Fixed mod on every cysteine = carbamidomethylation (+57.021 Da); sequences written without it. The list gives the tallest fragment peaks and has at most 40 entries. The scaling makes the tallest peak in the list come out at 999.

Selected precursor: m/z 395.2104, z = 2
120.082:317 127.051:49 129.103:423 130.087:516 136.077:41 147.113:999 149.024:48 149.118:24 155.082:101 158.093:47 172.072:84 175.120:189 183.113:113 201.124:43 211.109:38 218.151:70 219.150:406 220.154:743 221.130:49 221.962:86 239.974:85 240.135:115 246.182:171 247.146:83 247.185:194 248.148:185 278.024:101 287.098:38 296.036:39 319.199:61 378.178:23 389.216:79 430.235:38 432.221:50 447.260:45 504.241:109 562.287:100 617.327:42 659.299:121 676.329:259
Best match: LNDQTAK, 0.99
Formula: C32H56N10O13
Monoisotopic mass: 788.4028 Da
Share of listed intensity explained: 43%
Cleavages seen: 6 of 6
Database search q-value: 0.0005
Protein match: Malate synthase (MLS, Q9LZC3)
Order taken from the database: none
Explained peaks: 147.113 y1 +K, 218.151 y2 +A, 319.199 y3 +T, 447.260 y4 +Q, 562.287 y5 +D, 676.329 y6 +N, 129.103 y1-H2O, 130.087 y1-NH3, 201.124 y2-NH3, 430.235 y4-NH3, 659.299 y6-NH3, 211.109 b2-NH3

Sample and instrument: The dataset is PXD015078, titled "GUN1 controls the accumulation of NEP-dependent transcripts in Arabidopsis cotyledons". The sample originates from Arabidopsis thaliana. Conditions of this sample: strain: Col-0; genotype: wild type; material: seedlings (cotyledons); treatment: none (no lincomycin); time: 6 days after sowing; extract: soluble protein fraction. For digestion, trypsin was used. The data come from Q Exactive.